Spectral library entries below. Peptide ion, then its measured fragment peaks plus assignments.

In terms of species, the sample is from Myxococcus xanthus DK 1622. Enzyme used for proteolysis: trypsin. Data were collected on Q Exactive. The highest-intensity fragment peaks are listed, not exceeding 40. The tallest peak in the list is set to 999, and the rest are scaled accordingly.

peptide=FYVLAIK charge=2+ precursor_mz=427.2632
66.51 110
70.07 96
72.08 161 V immonium
84.04 11
84.08 133 K-NH3 immonium
86.10 307 L/I immonium
102.06 26
104.05 11
110.07 69
120.08 999 F immonium
129.10 118 y1-H2O
130.09 58 y1-NH3
136.08 433 Y immonium
147.11 162 y1
155.08 25
157.13 41 LA-CO internal
170.06 27
175.12 42
185.13 38 LA internal
185.16 30 VL-CO internal
201.12 10
211.14 12
213.16 70 VL internal
235.14 23 YV-CO internal
260.20 116 y2
263.14 27 YV internal
283.14 322 a2
284.20 146 VLA internal
311.14 68 b2
331.23 92 y3
369.29 23
376.22 30 YVL internal
397.28 11 VLAI internal
444.32 94 y4
447.26 51 YVLA internal
543.39 211 y5
706.45 92 y6
Estimated confidence: confident, 99%

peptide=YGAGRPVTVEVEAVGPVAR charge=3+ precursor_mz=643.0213
136.08 752 Y immonium
147.11 204
157.13 245
169.13 108
175.12 346 y1
185.13 184
185.16 283
201.12 213 VT internal
213.16 292
221.09 118 b2
229.12 177 VE internal
233.16 254
244.17 106
245.08 110
246.18 206
261.16 124
284.20 117
300.16 131 VEA internal
442.28 310 y4
462.23 114
499.30 999 y5
515.77 326 b10++
565.30 132 b11++
598.37 514 y6
669.40 497 y7
784.40 107 b8-H2O
798.45 452 y8
802.42 126 b8
855.34 158
862.39 233
871.44 167
897.52 124 y9
901.49 217 b9
1001.43 224
1002.41 238
1025.45 310
1030.53 570 b10
1038.53 131
1073.45 230
1129.59 109 b11
Estimated confidence: confident, 99%

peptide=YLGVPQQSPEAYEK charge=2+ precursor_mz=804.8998
115.09 41
120.08 32
129.10 222 y1-H2O
136.08 393 Y immonium
147.11 45 y1
175.09 33
175.12 108
193.12 42
211.13 96
212.10 173
213.09 34
215.14 35
226.12 188 PQ internal
249.16 485 a2
277.15 659 b2
300.18 45
320.16 39
327.13 31
334.18 932 b3
354.18 53 PQQ internal
359.17 30
405.25 316
439.22 38 y3
441.21 35
506.23 156
580.27 47 y10-NH3++
588.34 55
588.78 374 y10++
621.26 39
659.37 57
667.30 31 PQQSPE internal
736.35 262 y6
823.39 121 y7
934.42 114 y8-NH3
951.45 130 y8
1030.46 36
1064.54 83
1176.55 999 y10
1176.80 35
1332.66 55 y12
Estimated confidence: confident, 99%

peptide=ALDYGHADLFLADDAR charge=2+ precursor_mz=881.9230
136.08 94 Y immonium
157.13 167 a2
175.12 194 y1
185.13 127 b2
195.09 99 GH internal
209.10 82 HA internal
246.16 999 y2
300.16 357 b3
358.15 72 YGH internal
361.18 251 y3
476.21 86 y4
487.26 114
544.21 77
547.25 137 y5
622.31 274 y11++
629.30 226 a6
650.82 108 y12++
657.30 207 b6
660.33 171 y6
672.39 52
700.34 58 a7
728.33 148 b7
732.35 190 y13++
787.41 55
789.86 165 y14++
807.40 239 y7
843.36 174 b8
859.45 58
872.92 104 precursor-H2O++
913.50 83
920.48 262 y8
956.44 109 b9
1035.51 466 y9
1103.51 103 b10
1106.55 653 y10
1216.59 67 b11
1243.60 175 y11
1300.63 270 y12
1517.70 75 b14
1578.75 53
Estimated confidence: confident, 99%

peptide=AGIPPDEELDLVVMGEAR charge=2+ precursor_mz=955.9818
175.12 53 y1
213.09 15
226.12 23
242.15 25 b3
246.16 65 y2
284.19 31
310.14 38 PPD internal
311.21 17
414.17 29
432.22 32 y4
439.18 27 PPDE internal
442.16 30
541.34 19
563.26 47 y5
568.22 33 PPDEE internal
662.33 63 y6
681.31 20 PPDEEL internal
695.42 52
739.45 106
761.40 40 y7
786.88 42 y14++
796.34 45
826.40 18 y15-H2O++
835.41 999 y15++
854.48 27
874.48 62 y8
912.43 17
926.47 14
933.93 19
947.44 13
989.51 65 y9
1008.49 19
1102.59 43 y10
1231.63 31 y11
1360.68 33 y12
1425.72 27
1475.70 27 y13
1572.76 104 y14
1629.82 70
1669.81 47 y15
Estimated confidence: confident, 99%